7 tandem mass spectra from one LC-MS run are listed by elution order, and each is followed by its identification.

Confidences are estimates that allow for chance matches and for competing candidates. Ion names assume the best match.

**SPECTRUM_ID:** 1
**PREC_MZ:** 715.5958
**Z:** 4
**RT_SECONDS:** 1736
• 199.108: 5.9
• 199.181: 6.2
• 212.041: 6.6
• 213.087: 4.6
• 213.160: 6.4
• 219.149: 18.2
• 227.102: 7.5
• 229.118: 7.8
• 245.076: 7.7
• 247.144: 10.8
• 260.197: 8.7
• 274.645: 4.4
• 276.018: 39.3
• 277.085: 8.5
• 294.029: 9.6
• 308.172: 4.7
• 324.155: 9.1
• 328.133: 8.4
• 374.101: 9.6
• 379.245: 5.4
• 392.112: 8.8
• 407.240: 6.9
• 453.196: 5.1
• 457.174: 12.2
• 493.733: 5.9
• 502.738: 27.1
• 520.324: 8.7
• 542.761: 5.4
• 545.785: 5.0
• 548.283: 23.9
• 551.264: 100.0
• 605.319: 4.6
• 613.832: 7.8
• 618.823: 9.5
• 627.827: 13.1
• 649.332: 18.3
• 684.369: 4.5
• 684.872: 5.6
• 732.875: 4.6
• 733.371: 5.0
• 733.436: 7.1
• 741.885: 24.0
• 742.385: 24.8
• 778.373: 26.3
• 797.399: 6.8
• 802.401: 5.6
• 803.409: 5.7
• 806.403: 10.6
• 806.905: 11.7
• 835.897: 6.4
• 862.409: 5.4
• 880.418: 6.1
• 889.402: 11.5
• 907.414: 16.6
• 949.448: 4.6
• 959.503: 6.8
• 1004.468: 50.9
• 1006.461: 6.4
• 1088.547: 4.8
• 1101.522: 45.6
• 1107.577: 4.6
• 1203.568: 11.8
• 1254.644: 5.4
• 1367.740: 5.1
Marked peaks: y4 at 548.28; y4++ at 274.65; y5 +T at 649.33; y6 +E at 778.37; y7 +E at 907.41; y8 +P at 1004.47; y8++ at 502.74; y9 +P at 1101.52; y9++ at 551.26; b2 +VL at 213.16; b4 +GH at 407.24; b5 +L at 520.32; b10 at 1107.58; b11 +F at 1254.64; b11++ at 627.83; b12 +L at 1367.74; b12++ at 684.37; b13++ +D at 741.89; b14++ +E at 806.40; y7-H2O at 889.40; y8-H2O++ at 493.73; b10-NH3++ at 545.79; b11-H2O++ at 618.82; b13-H2O++ at 732.88; b13-NH3++ at 733.37; b14-H2O++ at 797.40; a4 at 379.25; int. TP at 199.11; int. PE at 227.10; int. LD at 229.12; int. DE at 245.08; int. EM(ox) at 277.09; int. LGH at 308.17; int. PPE at 324.16; int. DEM(ox)-H2O at 374.10; int. DEM(ox) at 392.11; int. PPEE at 453.20; b12++ iso1 at 684.87; b13++ iso1 at 742.39; b14++ iso1 at 806.91
Top candidate: VLGHLKDENTFLDEM(ox)PPEETPFER (prob. 99%)
Modifications: oxidation on M15 | Organism: Coprothermobacter proteolyticus | Order not fixed by the main ion series: V1-L2, G3-H4, K6-T10, P21-R24

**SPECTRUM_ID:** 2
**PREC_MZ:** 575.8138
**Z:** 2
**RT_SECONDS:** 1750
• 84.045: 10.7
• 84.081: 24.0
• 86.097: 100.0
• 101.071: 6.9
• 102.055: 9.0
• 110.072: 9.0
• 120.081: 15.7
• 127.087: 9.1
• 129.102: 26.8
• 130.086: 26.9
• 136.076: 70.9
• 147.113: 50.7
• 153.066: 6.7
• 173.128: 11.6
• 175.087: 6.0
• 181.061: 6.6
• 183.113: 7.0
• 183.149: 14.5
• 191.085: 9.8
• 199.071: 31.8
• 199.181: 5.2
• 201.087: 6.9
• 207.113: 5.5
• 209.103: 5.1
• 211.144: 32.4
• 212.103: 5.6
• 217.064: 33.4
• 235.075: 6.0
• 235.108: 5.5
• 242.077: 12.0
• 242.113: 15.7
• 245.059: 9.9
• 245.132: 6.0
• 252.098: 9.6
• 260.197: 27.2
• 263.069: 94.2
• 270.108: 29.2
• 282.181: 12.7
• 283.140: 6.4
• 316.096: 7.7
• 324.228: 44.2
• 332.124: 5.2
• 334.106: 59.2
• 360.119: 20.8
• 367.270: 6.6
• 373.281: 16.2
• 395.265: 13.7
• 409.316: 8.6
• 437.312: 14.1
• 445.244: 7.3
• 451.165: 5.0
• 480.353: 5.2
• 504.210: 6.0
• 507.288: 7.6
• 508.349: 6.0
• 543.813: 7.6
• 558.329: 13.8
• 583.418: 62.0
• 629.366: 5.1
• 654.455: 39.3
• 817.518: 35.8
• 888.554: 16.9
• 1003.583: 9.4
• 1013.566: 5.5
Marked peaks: y1 +K at 147.11; y2 +I at 260.20; y3 +L at 373.28; y5 +PL at 583.42; y6 +A at 654.46; y7 +Y at 817.52; y8 +A at 888.55; y9 +D at 1003.58; b2 +M(ox)D at 263.07; b3 +A at 334.11; y1-H2O at 129.10; y1-NH3 at 130.09; b2-CH4SO at 199.07; b2-H2O at 245.06; b3-CH4SO at 270.11; b3-H2O at 316.10; b5-CH4SO at 504.21; a2 at 235.08; parent-CH4SO++ at 543.81; int. PL-CO at 183.15; int. AY-CO at 207.11; int. PL at 211.14; int. AY at 235.11; int. APL at 282.18; int. PLL at 324.23; int. APLL at 395.27; int. PLLI at 437.31; int. YAPL at 445.24; imm. K-NH3 at 84.08; imm. L/I at 86.10; imm. Y at 136.08
Top candidate: M(ox)DAYAPLLIK (prob. 99%)
Modifications: oxidation on M1 | Organism: Acetivibrio thermocellus | Order not fixed by the main ion series: P6-L7

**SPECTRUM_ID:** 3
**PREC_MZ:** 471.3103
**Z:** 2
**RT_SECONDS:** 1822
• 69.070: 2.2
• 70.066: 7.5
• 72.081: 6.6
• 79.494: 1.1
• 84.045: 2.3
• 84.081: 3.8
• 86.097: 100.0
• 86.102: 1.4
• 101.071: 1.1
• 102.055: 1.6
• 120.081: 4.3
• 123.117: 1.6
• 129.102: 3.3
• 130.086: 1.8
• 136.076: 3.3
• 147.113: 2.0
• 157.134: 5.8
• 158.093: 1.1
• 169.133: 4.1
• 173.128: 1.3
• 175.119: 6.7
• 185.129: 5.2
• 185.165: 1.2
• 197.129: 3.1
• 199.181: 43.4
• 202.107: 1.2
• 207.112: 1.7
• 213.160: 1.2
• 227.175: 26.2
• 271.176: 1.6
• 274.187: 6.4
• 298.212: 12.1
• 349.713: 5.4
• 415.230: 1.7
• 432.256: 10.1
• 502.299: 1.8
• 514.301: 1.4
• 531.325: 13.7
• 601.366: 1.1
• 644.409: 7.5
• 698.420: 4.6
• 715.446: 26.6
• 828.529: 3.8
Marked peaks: y1 +R at 175.12; y4 +GSL at 432.26; y5 +V at 531.33; y6 +I at 644.41; y7 +A at 715.45; y8 +L at 828.53; b2 +IL at 227.18; b3 +A at 298.21; y1-NH3 at 158.09; y2-NH3 at 271.18; y4-NH3 at 415.23; y5-NH3 at 514.30; y7-NH3 at 698.42; y7-NH3++ at 349.71; a2 at 199.18; int. LA-CO at 157.13; int. LA at 185.13; int. IV-CO at 185.17; int. IV at 213.16; imm. V at 72.08; imm. L/I at 86.10
Top candidate: ILAIVGSLR (prob. 99%)
Modifications: none | Organism: Acetivibrio thermocellus | Order not fixed by the main ion series: G6-L8

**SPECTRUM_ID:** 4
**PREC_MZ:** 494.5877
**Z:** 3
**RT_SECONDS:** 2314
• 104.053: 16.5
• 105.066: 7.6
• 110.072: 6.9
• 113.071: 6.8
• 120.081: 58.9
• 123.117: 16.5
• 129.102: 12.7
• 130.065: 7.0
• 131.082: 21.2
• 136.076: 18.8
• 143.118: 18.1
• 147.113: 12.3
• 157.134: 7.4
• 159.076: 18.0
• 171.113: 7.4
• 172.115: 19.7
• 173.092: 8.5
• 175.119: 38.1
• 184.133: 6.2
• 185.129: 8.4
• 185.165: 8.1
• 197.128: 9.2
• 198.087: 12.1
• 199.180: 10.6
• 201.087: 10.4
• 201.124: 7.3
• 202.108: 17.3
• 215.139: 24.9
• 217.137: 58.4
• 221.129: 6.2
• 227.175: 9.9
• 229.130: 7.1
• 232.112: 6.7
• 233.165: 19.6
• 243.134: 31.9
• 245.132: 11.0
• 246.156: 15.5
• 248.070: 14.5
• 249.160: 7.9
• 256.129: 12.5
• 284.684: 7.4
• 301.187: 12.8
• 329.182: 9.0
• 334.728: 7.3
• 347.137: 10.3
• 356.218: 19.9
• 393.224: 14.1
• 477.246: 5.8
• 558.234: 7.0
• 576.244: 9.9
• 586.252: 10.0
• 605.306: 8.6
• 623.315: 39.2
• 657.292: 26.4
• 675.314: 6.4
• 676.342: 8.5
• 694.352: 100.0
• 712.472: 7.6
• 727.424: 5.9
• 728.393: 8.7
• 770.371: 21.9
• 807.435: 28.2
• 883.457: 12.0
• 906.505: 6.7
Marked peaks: y1 +R at 175.12; y2 +A at 246.16; y3 +F at 393.22; y5 +ET at 623.32; y6 +A at 694.35; y7 +I at 807.44; y8 +V at 906.51; b2 +AS at 159.08; b4 +GI at 329.18; b6 +SC(cam) at 576.24; b7 +V at 675.31; y2-NH3 at 229.13; y4-NH3 at 477.25; y5-H2O at 605.31; y6-H2O at 676.34; b3-H2O at 198.09; b6-H2O at 558.23; a2 at 131.08; a4 at 301.19; int. GI-CO at 143.12; int. IA-CO at 157.13; int. GI at 171.11; int. AE-CO at 173.09; int. IA at 185.13; int. AE at 201.09; int. IS at 201.12; int. SC(cam) at 248.07; int. SC(cam)V at 347.14; imm. F at 120.08
Top candidate: ASGISC(cam)VIAETFAR (prob. 99%)
Modifications: carbamidomethylation on C6 | Organism: Acetivibrio thermocellus | Order not fixed by the main ion series: A1-S2, G3-I4, S5-C6, E10-T11
Likely co-fragmented peptide: MILELLLANHC(cam)R/3 at m/z 494.94, with b2 at 245.13; y4 at 586.25; y5 at 657.29; y6 at 770.37; y7 at 883.46

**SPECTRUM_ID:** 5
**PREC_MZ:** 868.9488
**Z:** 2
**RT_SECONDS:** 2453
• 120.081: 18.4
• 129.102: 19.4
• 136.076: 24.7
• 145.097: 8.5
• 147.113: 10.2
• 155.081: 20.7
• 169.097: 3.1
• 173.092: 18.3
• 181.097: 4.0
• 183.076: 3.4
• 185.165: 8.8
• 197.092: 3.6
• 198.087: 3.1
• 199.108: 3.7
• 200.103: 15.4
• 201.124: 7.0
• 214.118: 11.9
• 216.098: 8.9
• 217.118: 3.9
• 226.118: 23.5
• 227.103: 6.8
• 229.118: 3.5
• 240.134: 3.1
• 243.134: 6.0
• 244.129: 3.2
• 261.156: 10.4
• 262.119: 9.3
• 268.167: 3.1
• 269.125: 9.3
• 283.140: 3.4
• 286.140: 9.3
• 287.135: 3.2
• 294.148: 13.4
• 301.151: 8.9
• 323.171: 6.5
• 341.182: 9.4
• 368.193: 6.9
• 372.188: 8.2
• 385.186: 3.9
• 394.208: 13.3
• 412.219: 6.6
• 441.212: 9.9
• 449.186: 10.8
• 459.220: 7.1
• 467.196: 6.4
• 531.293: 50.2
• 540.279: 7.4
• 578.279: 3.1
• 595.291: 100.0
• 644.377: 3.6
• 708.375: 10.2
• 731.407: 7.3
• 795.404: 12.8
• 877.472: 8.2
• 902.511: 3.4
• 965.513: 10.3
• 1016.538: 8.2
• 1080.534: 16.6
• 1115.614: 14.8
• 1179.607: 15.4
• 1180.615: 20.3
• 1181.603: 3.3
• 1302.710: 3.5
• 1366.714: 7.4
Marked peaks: y1 +K at 147.11; y2 +M(ox) at 294.15; y3 +F at 441.21; y5 +PG at 595.29; y6 +L at 708.38; y7 +S at 795.40; y9 +GL at 965.51; y10 +D at 1080.53; y11 +V at 1179.61; b2 +AT at 173.09; b3 +A at 244.13; b4 +Q at 372.19; b5 +S at 459.22; y1-H2O at 129.10; y5-CH4SO at 531.29; y6-CH4SO at 644.38; y7-CH4SO at 731.41; y10-CH4SO at 1016.54; y11-CH4SO at 1115.61; b2-H2O at 155.08; b3-H2O at 226.12; b6-H2O at 540.28; a2 at 145.10; int. QS-H2O at 198.09; int. AQ at 200.10; int. LS at 201.12; int. QS at 216.10; int. LPG at 268.17; int. AQS-H2O at 269.13; int. TAQ-H2O at 283.14; int. DGL at 286.14; int. AQS at 287.14; int. TAQ at 301.15; int. PGFM(ox) at 449.19; imm. F at 120.08; y11 iso1 at 1180.62
Top candidate: ATAQSVVDGLSLPGFM(ox)K (prob. 99%)
Modifications: oxidation on M16 | Organism: Acetivibrio thermocellus | Order not fixed by the main ion series: A1-T2, G9-L10, P13-G14

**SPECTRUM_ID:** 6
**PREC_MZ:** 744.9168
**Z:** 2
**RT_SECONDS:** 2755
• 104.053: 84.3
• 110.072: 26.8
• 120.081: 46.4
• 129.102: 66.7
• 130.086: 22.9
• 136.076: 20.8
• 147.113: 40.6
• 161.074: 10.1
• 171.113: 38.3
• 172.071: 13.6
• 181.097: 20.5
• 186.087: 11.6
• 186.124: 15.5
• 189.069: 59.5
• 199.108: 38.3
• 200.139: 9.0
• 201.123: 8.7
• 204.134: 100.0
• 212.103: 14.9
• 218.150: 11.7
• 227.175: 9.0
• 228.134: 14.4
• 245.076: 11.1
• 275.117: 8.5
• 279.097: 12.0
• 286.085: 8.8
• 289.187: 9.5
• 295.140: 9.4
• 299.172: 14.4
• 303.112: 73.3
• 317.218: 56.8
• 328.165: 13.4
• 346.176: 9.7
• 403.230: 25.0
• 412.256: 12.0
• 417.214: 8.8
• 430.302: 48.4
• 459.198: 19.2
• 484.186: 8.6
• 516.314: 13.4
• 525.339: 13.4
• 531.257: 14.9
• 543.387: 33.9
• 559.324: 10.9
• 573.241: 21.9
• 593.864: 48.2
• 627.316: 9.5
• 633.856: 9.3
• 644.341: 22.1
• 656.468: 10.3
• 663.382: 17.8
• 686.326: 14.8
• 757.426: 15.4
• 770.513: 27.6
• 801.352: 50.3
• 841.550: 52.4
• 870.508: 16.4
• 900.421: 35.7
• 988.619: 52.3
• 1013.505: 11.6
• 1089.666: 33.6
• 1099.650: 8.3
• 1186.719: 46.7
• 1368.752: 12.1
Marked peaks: y1 +K at 147.11; y2 +G at 204.13; y3 +L at 317.22; y4 +L at 430.30; y5 +I at 543.39; y6 +I at 656.47; y7 +N at 770.51; y8 +A at 841.55; y9 +F at 988.62; y10 +T at 1089.67; y11 +P at 1186.72; y11++ at 593.86; b2 +MG at 189.07; b3 +N at 303.11; y1-H2O at 129.10; y1-NH3 at 130.09; y2-H2O at 186.12; b3-NH3 at 286.09; b5-NH3 at 484.19; a2 at 161.07; a3 at 275.12; int. LG at 171.11; int. GN at 172.07; int. PT-H2O at 181.10; int. AN at 186.09; int. PT at 199.11; int. NI-CO at 200.14; int. NP at 212.10; int. II at 227.18; int. NI at 228.13; int. ANI at 299.17; int. PTF-H2O at 328.17; int. PTF at 346.18; int. ANII at 412.26; int. PTFA at 417.21; int. PTFAN at 531.26; int. PTFANI at 644.34; imm. M at 104.05; imm. F at 120.08
Top candidate: MGNPTFANIILLGK (prob. 99%)
Modifications: none | Organism: Acetivibrio thermocellus | Order not fixed by the main ion series: M1-G2

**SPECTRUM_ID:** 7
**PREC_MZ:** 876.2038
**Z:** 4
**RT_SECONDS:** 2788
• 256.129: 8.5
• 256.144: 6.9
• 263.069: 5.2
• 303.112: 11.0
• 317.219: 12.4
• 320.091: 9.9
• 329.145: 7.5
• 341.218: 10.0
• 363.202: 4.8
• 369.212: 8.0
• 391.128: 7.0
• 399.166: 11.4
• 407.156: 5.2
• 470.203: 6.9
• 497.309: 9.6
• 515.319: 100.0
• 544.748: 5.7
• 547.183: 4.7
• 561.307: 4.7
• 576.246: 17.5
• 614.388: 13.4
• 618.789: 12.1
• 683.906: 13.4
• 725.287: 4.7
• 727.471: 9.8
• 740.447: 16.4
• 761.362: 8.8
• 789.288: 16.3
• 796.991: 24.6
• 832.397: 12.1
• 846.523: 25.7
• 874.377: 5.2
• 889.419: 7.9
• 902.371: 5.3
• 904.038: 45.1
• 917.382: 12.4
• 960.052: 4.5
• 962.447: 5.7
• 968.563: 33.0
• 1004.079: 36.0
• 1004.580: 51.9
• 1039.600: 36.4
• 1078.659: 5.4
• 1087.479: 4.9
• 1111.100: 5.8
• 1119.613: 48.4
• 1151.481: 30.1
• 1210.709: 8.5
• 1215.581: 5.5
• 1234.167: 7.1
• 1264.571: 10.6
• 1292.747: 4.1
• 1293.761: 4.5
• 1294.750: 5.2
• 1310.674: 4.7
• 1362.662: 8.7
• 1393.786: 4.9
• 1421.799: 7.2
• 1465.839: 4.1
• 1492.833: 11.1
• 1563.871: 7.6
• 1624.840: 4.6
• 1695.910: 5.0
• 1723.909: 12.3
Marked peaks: y3 +GLK at 317.22; y5 +PT at 515.32; y6 +V at 614.39; y7 +I at 727.47; y12 at 1210.71; y13++ +R at 683.91; y14++ +I at 740.45; y15++ +I at 796.99; y16++ +V at 846.52; y17++ +D at 904.04; y18++ +E at 968.56; y19++ +A at 1004.08; y20++ +A at 1039.60; y21++ +C(cam) at 1119.61; b3 +YAK at 363.20; b6 +PWD at 761.36; b7 +A at 832.40; b8 +G at 889.42; b10 +M(ox)D at 1151.48; b10++ at 576.25; b11 +I at 1264.57; y5-H2O at 497.31; y18-NH3++ at 960.05; y21-NH3++ at 1111.10; b10-CH4SO at 1087.48; int. PTG at 256.13; int. M(ox)D at 263.07; int. C(cam)AA at 303.11; int. GM(ox)D at 320.09; int. PTGL at 369.21; int. DAGM(ox) at 391.13; int. PWD at 399.17; int. PWDA at 470.20; y19++ iso1 at 1004.58
Top candidate: YAKPWDAGM(ox)DIC(cam)AAEDVIIRPGETVIVPTGLK (prob. 99%)
Modifications: oxidation on M9 and carbamidomethylation on C12 | Organism: Acetivibrio thermocellus | Order not fixed by the main ion series: Y1-K3, P4-D6, M9-D10, P21-V25, P28-T29, G30-K32

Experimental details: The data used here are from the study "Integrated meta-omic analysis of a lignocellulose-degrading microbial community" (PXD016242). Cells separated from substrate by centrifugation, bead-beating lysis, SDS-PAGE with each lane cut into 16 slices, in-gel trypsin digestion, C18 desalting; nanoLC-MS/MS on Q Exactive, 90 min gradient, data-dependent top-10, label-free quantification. Experimental condition: organism: SEM1b microbial consortium (Ruminiclostridium thermocellum, Coprothermobacter proteolyticus, Methanothermobacter thermautotrophicus and others); material: cells from culture; medium: spruce cellulose medium; time: 13 h. Proteins were proteolysed with trypsin. The instrument was Q Exactive, and the fragmentation method was HCD.